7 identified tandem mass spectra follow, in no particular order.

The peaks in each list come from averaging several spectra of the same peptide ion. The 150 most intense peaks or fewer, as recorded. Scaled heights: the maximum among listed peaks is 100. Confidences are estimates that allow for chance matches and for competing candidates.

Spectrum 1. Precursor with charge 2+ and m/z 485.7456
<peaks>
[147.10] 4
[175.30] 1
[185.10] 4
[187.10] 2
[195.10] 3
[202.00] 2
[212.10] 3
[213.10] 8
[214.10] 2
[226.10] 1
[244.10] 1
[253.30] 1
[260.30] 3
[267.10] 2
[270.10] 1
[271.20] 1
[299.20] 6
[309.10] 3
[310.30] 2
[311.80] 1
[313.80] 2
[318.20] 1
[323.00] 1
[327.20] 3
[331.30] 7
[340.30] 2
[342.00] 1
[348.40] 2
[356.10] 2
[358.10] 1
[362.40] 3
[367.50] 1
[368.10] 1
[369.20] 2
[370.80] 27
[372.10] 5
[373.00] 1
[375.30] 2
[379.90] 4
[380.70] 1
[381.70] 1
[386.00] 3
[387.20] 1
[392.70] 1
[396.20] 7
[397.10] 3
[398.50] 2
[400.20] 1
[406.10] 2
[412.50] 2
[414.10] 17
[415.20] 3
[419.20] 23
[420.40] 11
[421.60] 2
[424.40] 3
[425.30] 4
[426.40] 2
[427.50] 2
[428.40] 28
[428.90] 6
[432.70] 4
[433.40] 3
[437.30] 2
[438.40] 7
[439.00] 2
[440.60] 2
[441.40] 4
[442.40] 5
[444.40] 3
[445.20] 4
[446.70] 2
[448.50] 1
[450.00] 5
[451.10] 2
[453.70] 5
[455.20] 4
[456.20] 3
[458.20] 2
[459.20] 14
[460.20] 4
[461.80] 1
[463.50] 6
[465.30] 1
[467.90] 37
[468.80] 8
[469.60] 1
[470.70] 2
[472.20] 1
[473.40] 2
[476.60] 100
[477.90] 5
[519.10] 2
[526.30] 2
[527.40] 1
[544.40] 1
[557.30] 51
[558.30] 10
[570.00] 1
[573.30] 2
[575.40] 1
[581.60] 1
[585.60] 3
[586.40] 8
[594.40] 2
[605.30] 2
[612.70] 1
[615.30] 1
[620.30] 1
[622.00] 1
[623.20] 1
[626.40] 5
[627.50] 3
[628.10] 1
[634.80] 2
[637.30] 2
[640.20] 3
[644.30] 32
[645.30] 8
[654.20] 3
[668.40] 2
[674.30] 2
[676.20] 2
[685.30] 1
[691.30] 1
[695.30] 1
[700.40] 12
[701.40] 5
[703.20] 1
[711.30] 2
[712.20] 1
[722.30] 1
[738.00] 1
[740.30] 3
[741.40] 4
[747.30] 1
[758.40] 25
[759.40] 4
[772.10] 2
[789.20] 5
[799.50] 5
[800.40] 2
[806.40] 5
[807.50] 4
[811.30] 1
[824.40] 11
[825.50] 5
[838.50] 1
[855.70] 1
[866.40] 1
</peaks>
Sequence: DPNSPEALK
Estimated confidence: near certain, 99%
Organism: Schizosaccharomyces pombe
Fragment assignments: y1 147.10, y2 260.30, y3 331.30, y5 557.30, y6 644.30, y7 758.40, y8(2+) 428.40, b2 213.10, b3 327.20, b4 414.10, b6 640.20, b7 711.30, b8 824.40, y6-H2O 626.40, y7-NH3 741.40, y7-H2O(2+) 370.80, y8-H2O(2+) 419.20, b2-H2O 195.10, b3-H2O 309.10, b4-H2O 396.20, b8-H2O 806.40, a2 185.10, a3 299.20, precursor-H2O(2+) 476.60, b4+i 415.20, y5+i 558.30, y6-H2O+i 627.50, y6+i 645.30, b7+i 712.20, y7+i 759.40, b8+i 825.50

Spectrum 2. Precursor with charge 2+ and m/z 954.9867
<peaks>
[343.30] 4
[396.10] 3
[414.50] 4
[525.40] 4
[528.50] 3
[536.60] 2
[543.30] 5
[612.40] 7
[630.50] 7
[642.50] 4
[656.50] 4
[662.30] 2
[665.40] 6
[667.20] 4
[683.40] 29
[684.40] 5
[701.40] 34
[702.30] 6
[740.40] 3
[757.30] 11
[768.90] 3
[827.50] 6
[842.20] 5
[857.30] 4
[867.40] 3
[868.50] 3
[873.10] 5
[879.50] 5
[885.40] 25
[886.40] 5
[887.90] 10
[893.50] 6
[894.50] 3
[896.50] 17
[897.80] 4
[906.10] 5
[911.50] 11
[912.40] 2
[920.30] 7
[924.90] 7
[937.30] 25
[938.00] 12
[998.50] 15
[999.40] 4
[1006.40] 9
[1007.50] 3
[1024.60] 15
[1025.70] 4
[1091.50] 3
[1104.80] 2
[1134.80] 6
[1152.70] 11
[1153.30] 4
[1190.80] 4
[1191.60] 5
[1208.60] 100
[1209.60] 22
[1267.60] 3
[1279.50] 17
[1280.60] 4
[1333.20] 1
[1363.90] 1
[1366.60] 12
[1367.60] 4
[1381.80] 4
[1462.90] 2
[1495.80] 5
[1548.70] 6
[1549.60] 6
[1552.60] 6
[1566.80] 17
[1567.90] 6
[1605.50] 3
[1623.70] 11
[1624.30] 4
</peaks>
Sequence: AALTGESAPLLQDNNAGPAV
Estimated confidence: near certain, 99%
Organism: Schizosaccharomyces pombe
Fragment assignments: y4 343.30, y8 757.30, y9 885.40, y10 998.50, y12 1208.60, y13 1279.50, y14 1366.60, b6 543.30, b8 701.40, b10 911.50, b11 1024.60, b12 1152.70, b13 1267.60, b14 1381.80, b16 1566.80, b17 1623.70, y8-NH3 740.40, y9-H2O 867.40, y12-NH3 1191.60, b6-H2O 525.40, b7-H2O 612.40, b8-H2O 683.40, b10-H2O 893.50, b16-H2O 1548.70, b8-H2O+i 684.40, b8+i 702.30, y9+i 886.40, b10-H2O+i 894.50, b10+i 912.40, y10+i 999.40, b11+i 1025.70, y12+i 1209.60, y13+i 1280.60, y14+i 1367.60, b16-H2O+i 1549.60, b16+i 1567.90

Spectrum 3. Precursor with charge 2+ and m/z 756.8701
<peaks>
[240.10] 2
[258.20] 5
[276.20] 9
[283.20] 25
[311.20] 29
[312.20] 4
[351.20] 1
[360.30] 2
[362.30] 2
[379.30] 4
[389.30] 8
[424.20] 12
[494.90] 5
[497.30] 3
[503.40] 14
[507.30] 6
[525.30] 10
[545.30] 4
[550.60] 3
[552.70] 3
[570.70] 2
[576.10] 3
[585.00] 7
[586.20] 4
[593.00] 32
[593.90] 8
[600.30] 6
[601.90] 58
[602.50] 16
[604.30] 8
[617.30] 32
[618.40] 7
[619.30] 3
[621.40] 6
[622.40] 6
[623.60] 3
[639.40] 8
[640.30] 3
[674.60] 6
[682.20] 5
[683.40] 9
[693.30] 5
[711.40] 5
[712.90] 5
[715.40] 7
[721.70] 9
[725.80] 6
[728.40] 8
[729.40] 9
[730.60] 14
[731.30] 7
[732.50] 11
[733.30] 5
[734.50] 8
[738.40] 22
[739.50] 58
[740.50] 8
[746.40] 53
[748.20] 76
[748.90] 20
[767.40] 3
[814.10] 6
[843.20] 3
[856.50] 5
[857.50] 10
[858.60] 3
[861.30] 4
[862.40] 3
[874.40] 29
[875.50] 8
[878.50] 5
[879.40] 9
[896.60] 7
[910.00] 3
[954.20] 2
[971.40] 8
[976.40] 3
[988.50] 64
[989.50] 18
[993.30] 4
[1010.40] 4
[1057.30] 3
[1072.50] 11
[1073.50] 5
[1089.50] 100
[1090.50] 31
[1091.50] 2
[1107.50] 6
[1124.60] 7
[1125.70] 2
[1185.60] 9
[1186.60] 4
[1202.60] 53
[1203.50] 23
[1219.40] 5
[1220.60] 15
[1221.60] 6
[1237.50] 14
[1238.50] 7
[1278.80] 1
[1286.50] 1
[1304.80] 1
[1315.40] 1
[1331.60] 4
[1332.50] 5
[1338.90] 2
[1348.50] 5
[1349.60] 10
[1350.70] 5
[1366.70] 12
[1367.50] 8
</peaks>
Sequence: FYLTNQENNIEK
Estimated confidence: near certain, 99%
Organism: Schizosaccharomyces pombe
Fragment assignments: y2 276.20, y3 389.30, y4 503.40, y5 617.30, y6 746.40, y7 874.40, y8 988.50, y9 1089.50, y9(2+) 545.30, y10 1202.60, y10(2+) 601.90, y11(2+) 683.40, b2 311.20, b3 424.20, b4 525.30, b5 639.40, b6 767.40, b8 1010.40, b9 1124.60, b10 1237.50, b11 1366.70, y2-H2O 258.20, y5-NH3 600.30, y6-H2O 728.40, y6-NH3 729.40, y7-H2O 856.50, y8-NH3 971.40, y9-NH3 1072.50, y10-NH3 1185.60, y10-H2O(2+) 593.00, b4-H2O 507.30, b5-H2O 621.40, b7-H2O 878.50, b7-NH3 879.40, b9-NH3 1107.50, b10-NH3 1220.60, b11-NH3 1349.60, a2 283.20, a4 497.30, precursor-H2O(2+) 748.20, y5+i 618.40, b5+i 640.30, y7+i 875.50, y8+i 989.50, y9-NH3+i 1073.50, y9+i 1090.50, b9+i 1125.70, y10-NH3+i 1186.60, y10+i 1203.50, b10-NH3+i 1221.60, b10+i 1238.50, b11-NH3+i 1350.70, b11+i 1367.50

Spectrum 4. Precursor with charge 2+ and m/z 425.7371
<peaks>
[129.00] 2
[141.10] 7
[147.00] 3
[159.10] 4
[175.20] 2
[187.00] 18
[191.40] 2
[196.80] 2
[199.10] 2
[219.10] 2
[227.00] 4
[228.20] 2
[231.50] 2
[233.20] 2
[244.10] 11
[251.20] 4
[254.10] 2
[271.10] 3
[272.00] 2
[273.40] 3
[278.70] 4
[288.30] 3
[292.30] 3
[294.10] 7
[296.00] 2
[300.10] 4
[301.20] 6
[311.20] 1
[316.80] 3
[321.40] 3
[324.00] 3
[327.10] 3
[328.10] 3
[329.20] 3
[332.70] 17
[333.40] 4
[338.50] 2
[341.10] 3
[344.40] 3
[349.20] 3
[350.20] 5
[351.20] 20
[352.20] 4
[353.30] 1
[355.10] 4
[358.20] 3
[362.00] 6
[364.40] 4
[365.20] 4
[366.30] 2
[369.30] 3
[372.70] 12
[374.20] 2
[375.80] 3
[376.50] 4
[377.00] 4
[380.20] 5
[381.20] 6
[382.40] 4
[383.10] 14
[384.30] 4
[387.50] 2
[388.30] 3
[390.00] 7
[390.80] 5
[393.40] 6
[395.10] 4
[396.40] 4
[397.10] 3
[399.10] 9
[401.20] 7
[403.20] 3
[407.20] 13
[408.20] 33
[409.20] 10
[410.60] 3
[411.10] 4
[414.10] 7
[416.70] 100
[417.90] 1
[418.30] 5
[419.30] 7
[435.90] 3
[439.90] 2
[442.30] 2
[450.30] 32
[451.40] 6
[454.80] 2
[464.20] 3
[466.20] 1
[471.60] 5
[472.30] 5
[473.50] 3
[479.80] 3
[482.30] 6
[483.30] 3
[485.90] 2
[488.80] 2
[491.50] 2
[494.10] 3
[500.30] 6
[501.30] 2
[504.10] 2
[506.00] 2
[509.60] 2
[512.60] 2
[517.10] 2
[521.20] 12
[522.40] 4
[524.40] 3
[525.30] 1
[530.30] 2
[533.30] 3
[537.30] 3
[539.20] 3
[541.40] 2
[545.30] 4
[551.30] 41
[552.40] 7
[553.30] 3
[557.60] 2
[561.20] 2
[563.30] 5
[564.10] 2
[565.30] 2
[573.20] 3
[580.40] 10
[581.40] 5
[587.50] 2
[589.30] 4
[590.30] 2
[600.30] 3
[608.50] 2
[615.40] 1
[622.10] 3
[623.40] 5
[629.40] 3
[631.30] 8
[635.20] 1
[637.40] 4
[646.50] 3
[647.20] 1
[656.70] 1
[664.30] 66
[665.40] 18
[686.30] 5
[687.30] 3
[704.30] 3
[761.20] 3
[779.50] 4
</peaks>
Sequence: ADLTVGFK
Estimated confidence: near certain, 99%
Organism: Schizosaccharomyces pombe
Fragment assignments: y1 147.00, y2 294.10, y3 351.20, y4 450.30, y5 551.30, y6 664.30, y6(2+) 332.70, b2 187.00, b3 300.10, b4 401.20, b5 500.30, b7 704.30, y5-H2O 533.30, b4-H2O 383.10, b7-H2O 686.30, a2 159.10, precursor-H2O(2+) 416.70, y3+i 352.20, b4-H2O+i 384.30, y4+i 451.40, b5+i 501.30, y5+i 552.40, y6+i 665.40, b7-H2O+i 687.30

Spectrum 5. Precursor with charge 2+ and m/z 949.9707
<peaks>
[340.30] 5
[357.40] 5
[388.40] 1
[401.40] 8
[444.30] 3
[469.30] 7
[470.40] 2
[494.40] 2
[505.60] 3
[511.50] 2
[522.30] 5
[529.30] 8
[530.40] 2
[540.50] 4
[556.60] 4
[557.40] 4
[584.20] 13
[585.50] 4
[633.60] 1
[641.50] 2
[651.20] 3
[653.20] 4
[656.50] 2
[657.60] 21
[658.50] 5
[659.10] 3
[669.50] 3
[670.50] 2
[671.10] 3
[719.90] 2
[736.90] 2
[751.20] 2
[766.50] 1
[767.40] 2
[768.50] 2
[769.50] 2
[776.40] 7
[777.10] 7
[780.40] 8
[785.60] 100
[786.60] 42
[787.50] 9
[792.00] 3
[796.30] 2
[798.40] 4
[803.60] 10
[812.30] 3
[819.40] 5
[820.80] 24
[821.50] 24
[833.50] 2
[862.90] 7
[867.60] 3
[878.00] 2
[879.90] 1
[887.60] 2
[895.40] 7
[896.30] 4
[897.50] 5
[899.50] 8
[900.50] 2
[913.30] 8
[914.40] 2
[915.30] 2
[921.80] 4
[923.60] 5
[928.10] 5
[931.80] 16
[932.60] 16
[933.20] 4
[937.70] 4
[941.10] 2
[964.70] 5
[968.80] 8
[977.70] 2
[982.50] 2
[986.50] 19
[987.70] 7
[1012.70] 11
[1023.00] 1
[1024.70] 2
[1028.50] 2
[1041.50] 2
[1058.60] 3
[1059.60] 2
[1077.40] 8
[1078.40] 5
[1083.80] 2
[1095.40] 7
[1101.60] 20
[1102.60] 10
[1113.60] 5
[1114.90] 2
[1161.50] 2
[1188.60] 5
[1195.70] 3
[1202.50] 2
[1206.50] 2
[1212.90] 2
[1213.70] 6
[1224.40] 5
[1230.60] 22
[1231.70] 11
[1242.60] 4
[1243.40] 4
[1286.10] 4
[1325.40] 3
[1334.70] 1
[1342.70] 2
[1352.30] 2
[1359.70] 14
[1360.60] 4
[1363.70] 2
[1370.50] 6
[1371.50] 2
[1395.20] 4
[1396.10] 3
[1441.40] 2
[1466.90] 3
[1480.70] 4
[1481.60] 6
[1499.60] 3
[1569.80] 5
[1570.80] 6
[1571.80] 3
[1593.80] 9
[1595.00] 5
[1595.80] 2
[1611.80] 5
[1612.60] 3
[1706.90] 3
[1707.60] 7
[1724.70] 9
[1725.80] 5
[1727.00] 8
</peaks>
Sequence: EEAPLEEDSLEQQLLR
Estimated confidence: near certain, 99%
Organism: Schizosaccharomyces pombe
Fragment assignments: y3 401.40, y4 529.30, y7 899.50, y8 986.50, y9 1101.60, y10 1230.60, y11 1359.70, y13 1569.80, y13(2+) 785.60, y14(2+) 820.80, b7 798.40, b8 913.30, b10 1113.60, b11 1242.60, b12 1370.50, b14 1611.80, b15 1724.70, y6-NH3 769.50, b5-H2O 522.30, b6-H2O 651.20, b7-H2O 780.40, b8-H2O 895.40, b10-H2O 1095.40, b13-H2O 1480.70, b13-NH3 1481.60, b14-H2O 1593.80, b15-H2O 1706.90, y4+i 530.40, b8-H2O+i 896.30, y7+i 900.50, b8+i 914.40, y9+i 1102.60, y10+i 1231.70, b11+i 1243.40, y11+i 1360.60, b12+i 1371.50, y13+i 1570.80, b14-H2O+i 1595.00, b15+i 1725.80

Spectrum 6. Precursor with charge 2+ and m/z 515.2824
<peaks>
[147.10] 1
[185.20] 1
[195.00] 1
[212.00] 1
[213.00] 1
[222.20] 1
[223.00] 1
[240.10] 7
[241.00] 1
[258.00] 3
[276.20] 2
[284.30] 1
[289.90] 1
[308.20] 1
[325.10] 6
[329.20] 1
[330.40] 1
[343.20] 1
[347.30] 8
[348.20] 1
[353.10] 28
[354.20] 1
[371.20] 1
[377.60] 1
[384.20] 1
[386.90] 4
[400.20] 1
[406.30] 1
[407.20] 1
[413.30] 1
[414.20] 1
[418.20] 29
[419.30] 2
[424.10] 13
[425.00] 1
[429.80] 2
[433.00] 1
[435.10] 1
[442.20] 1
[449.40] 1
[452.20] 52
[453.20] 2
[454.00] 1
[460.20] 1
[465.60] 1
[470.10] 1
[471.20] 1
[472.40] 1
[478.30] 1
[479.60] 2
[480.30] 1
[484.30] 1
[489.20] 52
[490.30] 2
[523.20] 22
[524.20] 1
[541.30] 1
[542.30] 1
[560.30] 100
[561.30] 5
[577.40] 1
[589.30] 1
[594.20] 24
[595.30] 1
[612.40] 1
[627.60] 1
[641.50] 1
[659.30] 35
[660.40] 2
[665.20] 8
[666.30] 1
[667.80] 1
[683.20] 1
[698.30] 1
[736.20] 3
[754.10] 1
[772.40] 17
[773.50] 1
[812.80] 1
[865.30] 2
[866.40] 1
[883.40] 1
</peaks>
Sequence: EQIVAAAAEK
Estimated confidence: near certain, 99%
Organism: Schizosaccharomyces pombe
Fragment assignments: y2 276.20, y3 347.30, y4 418.20, y5 489.20, y6 560.30, y7 659.30, y8 772.40, y8(2+) 386.90, b2 258.00, b2-H2O 240.10, b3-H2O 353.10, b4-H2O 452.20, b5-H2O 523.20, b6-H2O 594.20, b7-H2O 665.20, b9-H2O 865.30, y4+i 419.30, y5+i 490.30, y6+i 561.30, y7+i 660.40, y8+i 773.50

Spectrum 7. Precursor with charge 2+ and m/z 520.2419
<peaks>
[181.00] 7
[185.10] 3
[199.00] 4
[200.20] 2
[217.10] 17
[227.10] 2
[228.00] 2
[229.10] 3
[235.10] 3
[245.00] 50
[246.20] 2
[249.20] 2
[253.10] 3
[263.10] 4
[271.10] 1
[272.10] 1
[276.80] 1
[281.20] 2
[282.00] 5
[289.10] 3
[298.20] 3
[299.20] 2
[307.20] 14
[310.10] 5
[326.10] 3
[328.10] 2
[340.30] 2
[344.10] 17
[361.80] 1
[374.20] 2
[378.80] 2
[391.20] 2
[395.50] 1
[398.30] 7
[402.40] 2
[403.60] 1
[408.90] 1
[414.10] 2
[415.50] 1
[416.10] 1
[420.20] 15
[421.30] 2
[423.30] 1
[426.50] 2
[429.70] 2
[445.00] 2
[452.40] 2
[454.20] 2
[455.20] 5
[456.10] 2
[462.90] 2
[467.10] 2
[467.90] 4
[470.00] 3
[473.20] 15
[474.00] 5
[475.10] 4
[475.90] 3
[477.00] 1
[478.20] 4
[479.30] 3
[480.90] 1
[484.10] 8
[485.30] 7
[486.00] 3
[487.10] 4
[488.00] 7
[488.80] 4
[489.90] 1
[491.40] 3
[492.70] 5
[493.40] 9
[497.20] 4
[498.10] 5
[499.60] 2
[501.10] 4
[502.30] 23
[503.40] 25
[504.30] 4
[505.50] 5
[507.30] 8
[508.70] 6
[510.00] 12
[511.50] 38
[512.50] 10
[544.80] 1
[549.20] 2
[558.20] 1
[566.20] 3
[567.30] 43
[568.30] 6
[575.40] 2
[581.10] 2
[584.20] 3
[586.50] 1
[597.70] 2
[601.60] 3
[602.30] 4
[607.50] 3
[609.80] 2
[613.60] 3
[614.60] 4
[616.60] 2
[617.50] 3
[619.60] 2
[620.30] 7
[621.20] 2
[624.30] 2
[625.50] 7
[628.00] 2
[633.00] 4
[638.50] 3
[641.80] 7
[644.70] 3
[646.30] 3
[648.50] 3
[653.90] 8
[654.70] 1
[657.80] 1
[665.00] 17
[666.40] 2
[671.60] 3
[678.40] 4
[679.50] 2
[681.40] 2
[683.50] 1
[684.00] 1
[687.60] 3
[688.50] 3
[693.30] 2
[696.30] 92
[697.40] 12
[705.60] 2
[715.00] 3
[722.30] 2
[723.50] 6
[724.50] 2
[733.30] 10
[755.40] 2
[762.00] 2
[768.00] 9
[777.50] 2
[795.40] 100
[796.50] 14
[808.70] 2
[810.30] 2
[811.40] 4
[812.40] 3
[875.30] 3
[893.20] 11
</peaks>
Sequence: DEVEFIC[Carbamidomethyl]K
Estimated confidence: near certain, 99%
Organism: Schizosaccharomyces pombe
Fragment assignments: y2 307.20, y3 420.20, y4 567.30, y5 696.30, y6 795.40, b2 245.00, b3 344.10, b4 473.20, b5 620.30, b6 733.30, b7 893.20, y2-H2O 289.10, b2-H2O 227.10, b3-H2O 326.10, b7-H2O 875.30, a2 217.10, precursor-H2O(2+) 511.50, y3+i 421.30, y4+i 568.30, b5+i 621.20, y5+i 697.40, y6+i 796.50

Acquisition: The sample was sourced from Schizosaccharomyces pombe. The peptide ions were fragmented by CID. Fragment m/z values are accurate only to about 0.5.